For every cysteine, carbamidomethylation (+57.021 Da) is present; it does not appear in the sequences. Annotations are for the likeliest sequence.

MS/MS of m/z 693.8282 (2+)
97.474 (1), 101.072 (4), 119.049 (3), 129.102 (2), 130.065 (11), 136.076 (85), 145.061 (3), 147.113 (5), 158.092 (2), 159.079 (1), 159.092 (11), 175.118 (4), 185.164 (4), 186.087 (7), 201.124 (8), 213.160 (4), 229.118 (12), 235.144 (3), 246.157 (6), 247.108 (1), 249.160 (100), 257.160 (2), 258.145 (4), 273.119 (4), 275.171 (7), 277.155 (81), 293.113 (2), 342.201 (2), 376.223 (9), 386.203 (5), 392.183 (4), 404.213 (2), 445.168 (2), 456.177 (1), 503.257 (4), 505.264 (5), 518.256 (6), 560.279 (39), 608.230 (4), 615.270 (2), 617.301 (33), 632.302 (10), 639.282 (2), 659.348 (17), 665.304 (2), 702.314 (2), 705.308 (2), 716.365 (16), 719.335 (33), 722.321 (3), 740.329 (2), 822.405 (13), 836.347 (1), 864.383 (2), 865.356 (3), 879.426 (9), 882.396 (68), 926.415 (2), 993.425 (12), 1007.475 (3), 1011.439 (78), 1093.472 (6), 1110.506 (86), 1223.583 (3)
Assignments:
ion	m/z
y1	147.113
y2	275.171
y3	404.213
y4	518.256
y5	632.302
y6	719.335
y7	882.396
y8	1011.439
y9	1110.506
y10	1223.583
b2	277.155
b3	376.223
b4	505.264
y1-H2O	129.102
y2-H2O	257.160
y2-NH3	258.145
y3-H2O	386.203
y5-NH3	615.270
y7-H2O	864.383
y8-H2O	993.425
y9-NH3	1093.472
a2	249.160
internal LV-CO	185.164
internal VE-CO	201.124
internal LV	213.160
internal VE	229.118
internal EY	293.113
internal LVE	342.201
internal VEY	392.183
internal SNNE	445.168
immonium Q	101.072
immonium Y	136.076
Candidates, best first:
1. YLVEYSNNEQK (prob. 0.99)
Modified residues: none
Formula: C61H91N15O22
Precursor error: -3.2 ppm
Intensity explained: 75%
Bonds covered: 10 of 10
Precursor neutral mass: 1385.642 Da

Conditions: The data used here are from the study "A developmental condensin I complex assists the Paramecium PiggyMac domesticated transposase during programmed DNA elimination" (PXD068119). The sample is from Paramecium tetraurelia. The proteins had been digested by trypsin. MS/MS acquired on timsTOF Pro 2.